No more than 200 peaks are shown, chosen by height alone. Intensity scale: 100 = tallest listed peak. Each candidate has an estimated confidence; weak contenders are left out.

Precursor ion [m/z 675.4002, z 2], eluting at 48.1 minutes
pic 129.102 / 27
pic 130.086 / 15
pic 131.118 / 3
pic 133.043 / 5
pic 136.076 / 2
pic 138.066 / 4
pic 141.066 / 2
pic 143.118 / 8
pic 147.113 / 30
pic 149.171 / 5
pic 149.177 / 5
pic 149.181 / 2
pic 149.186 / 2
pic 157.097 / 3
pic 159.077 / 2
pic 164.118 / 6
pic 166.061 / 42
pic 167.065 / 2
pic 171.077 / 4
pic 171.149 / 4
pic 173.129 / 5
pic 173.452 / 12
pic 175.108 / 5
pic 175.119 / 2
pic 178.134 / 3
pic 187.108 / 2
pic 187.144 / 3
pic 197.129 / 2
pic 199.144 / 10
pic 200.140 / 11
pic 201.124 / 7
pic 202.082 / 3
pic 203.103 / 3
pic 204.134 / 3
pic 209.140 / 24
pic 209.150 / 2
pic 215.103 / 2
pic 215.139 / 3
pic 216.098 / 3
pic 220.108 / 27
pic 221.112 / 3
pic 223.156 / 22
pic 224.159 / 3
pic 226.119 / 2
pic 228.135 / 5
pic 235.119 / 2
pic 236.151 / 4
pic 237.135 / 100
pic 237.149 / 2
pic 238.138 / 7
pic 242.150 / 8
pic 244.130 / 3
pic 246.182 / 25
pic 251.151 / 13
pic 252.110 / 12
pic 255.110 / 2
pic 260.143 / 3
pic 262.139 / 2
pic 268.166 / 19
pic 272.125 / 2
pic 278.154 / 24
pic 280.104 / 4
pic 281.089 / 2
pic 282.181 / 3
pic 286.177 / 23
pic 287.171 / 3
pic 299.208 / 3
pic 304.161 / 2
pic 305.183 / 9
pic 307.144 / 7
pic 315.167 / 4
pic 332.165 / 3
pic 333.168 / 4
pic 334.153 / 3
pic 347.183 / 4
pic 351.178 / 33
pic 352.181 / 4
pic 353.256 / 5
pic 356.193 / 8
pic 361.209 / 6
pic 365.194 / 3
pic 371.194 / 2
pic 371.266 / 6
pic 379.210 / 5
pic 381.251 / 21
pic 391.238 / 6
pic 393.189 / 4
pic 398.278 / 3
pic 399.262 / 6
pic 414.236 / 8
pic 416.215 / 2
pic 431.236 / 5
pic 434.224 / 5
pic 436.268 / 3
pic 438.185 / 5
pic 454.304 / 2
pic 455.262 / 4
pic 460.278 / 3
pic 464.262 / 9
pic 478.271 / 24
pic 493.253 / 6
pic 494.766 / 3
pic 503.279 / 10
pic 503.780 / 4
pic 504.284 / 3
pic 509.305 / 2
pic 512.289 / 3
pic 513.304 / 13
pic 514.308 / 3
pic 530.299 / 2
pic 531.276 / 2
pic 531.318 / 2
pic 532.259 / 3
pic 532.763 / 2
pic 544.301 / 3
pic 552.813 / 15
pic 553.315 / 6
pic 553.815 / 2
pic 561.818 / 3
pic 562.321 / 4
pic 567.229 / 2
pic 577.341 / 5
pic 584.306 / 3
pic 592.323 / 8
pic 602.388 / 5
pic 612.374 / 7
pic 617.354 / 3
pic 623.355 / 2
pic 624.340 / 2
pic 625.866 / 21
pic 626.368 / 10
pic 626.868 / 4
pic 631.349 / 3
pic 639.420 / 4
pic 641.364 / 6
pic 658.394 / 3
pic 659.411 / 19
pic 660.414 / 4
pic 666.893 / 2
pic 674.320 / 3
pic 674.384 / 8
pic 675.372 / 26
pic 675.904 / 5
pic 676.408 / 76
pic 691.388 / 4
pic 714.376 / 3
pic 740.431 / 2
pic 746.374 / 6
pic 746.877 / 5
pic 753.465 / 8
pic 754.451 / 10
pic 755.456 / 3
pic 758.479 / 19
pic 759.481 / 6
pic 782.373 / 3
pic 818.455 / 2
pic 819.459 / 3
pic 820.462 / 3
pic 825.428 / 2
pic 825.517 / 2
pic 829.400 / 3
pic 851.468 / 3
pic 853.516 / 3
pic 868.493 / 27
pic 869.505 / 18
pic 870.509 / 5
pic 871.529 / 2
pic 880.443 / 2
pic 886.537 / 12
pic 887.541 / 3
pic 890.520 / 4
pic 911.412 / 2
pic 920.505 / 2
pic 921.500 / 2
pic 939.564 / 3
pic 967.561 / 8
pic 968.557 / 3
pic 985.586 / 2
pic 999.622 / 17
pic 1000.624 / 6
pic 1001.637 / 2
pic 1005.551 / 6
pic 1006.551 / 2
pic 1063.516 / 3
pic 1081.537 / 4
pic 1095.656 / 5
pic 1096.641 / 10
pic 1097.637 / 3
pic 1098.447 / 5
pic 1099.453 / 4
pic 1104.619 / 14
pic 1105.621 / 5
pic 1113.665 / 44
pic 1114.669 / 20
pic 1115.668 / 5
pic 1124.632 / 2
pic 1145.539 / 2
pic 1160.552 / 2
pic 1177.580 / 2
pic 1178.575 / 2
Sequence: IHNLQVGKVDVK
ID confidence: 98%
Modified residues: none
Intensity explained: 14%
Bond coverage: 6 of 11
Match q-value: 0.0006
Residues the ladder does not order: I1-H2, L4-K8
Matched peaks: 147.113 (y1); 246.182 (y2); 361.209 (y3); 460.278 (y4); 251.151 (b2); 365.194 (b3); 890.520 (b8); 1104.619 (b10); 552.813 (b10 2+); 129.102 (y1-H2O); 130.086 (y1-NH3); 347.183 (b3-H2O); 544.301 (b10-NH3 2+); 223.156 (a2); 666.893 (parent-NH3 2+); 224.159 (a2 13C); 553.315 (b10 2+ 13C); 553.815 (b10 2+ 13C2); 1105.621 (b10 13C)

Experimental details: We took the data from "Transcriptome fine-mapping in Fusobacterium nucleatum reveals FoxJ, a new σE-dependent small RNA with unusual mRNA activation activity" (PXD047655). This one is from Fusobacterium nucleatum subsp. nucleatum ATCC 23726. The sample: strain: ATCC 23726; material: cells; genome: NZ_CP028109.1. Proteolysis was carried out with trypsin. Data were collected with HCD fragmentation on Orbitrap Fusion.